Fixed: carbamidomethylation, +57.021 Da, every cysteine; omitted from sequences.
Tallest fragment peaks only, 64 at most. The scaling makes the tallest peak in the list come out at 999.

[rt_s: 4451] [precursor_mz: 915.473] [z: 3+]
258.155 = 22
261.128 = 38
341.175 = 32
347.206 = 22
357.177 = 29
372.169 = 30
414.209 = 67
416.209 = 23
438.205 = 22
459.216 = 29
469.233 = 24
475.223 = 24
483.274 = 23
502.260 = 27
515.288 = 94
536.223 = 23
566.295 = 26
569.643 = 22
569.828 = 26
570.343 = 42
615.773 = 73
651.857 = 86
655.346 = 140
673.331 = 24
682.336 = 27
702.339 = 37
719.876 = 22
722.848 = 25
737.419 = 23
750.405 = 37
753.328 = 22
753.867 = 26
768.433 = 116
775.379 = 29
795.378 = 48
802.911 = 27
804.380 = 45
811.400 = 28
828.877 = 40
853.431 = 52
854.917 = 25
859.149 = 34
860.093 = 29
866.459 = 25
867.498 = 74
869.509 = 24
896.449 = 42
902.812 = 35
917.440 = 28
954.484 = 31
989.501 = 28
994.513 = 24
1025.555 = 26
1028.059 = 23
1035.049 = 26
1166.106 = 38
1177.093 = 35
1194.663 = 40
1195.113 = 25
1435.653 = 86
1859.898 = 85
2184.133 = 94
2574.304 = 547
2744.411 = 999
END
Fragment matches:
2744.41,precursor
2574.30,y(24)
655.35,y(6)
768.43,y(7)
2184.13,y(21)
1859.90,b(18)-H2O
867.50,y(8)
414.21,b(4)
795.38,b(15)-NH3^2
1166.11,y(22)^2
750.41,y(7)-H2O
566.30,y(5)-H2O
1035.05,y(20)^2
569.83,y(11)^2
1025.56,y(10)
483.27,y(4)
438.21,internal THAQ
Candidate: AVWGFN[+0.9840]GTERPGAVYLASVLATHAQK (confidence 85%); or another sequence or form (confidence 15%)
Mods: deamidation on N6
Calculated mass: 2743.4082 Da
Matched intensity: 60%
Measured neutral mass: 2743.397 Da
Stretches of unproven order: A1-V2, W3-G4, G7-Y15, A17-S18, A21-T22, H23-K26

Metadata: The protein sample was treated with trypsin for digestion.